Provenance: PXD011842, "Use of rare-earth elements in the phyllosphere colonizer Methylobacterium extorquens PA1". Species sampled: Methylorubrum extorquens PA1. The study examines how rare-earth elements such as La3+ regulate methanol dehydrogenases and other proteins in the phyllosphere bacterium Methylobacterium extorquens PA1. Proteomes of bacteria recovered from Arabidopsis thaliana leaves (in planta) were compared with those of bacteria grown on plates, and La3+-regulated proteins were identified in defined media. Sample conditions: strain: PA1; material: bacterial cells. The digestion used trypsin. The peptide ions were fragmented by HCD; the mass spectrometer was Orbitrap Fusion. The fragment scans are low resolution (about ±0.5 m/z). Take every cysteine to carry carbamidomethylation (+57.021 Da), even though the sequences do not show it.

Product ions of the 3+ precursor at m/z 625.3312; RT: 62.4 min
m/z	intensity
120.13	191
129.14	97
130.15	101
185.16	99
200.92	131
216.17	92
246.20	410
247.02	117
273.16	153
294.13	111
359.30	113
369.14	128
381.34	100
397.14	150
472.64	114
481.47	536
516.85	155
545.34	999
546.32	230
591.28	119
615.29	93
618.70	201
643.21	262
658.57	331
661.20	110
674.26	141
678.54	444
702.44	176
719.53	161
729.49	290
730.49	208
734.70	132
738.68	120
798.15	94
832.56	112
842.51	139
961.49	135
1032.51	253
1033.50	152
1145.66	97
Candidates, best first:
1. RFEALTNEALALPSDAR [0.99]
Mods: none | Precursor mass error: +1.3 ppm | Explained intensity: 55% | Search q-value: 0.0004 | Taxon: Methylorubrum extorquens | Neutral mass: 1872.972 Da
What each peak is: 120.13 -> F immonium | 129.14 -> a1 | 246.20 -> y2 | 273.16 -> y5(2+) | 481.47 -> b8(2+) | 516.85 -> b9(2+) | 545.34 -> y5 | 546.32 -> y5 M+1 | 658.57 -> y6 | 729.49 -> y7 | 832.56 -> b7 | 842.51 -> y8 | 961.49 -> b8 | 1032.51 -> b9 | 1033.50 -> b9 M+1 | 1145.66 -> b10